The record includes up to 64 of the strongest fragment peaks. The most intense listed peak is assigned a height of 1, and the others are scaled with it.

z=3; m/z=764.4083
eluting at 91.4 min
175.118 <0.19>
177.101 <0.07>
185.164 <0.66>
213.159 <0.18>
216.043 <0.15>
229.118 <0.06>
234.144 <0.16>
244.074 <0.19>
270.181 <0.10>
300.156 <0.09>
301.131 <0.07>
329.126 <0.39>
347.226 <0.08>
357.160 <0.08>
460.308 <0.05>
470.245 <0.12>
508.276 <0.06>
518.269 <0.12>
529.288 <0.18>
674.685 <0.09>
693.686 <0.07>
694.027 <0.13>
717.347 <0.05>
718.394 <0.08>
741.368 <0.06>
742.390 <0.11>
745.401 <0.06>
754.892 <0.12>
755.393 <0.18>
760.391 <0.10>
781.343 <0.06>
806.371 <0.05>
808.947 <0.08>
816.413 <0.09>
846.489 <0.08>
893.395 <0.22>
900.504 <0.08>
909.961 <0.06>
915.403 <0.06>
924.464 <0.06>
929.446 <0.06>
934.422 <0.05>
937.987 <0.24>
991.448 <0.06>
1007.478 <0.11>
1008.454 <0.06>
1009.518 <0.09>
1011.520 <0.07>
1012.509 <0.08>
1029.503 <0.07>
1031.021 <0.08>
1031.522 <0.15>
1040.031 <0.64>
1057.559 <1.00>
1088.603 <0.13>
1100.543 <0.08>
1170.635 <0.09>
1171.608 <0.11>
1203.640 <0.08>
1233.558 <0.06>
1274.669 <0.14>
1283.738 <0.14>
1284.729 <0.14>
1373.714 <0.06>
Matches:
1. VIGFGSDNKVADLEKEELLSK, probability 99%
Molecular formula: C101H167N25O35
Theoretical neutral mass: 2290.2056 Da
Bonds covered: 11 of 20
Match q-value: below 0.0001
Protein: ATP-dependent Clp protease ATP-binding subunit ClpX (clpX, A0ABM5LZN5)
Taxon: Bacillus atrophaeus
Neutral mass: 2290.203 Da
Order not fixed by the main ion series: V1-I2, G5-V10, L13-E14, S20-K21
Peak assignments: y2 (234.14); y3 (347.23); y4 (460.31); y6 (718.39); y7 (846.49); y9 (1088.60); y10 (1203.64); y11 (1274.67); y17²⁺ (937.99); y18²⁺ (1011.52); y18³⁺ (674.69); y19²⁺ (1040.03); y19³⁺ (693.69); b2 (213.16); b3 (270.18); y19-H2O²⁺ (1031.02); y19-NH3²⁺ (1031.52); a2 (185.16); int(ADL) (300.16); y19³⁺ isotope (694.03)

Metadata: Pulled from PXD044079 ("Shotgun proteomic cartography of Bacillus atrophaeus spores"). Derived from Bacillus atrophaeus ATCC 9372. Conditions of this sample: strain: ATCC 9372; material: spores; extract: SDS-PAGE single band, trypsin digest. For digestion, trypsin was used. For these measurements the instrument was Q Exactive HF.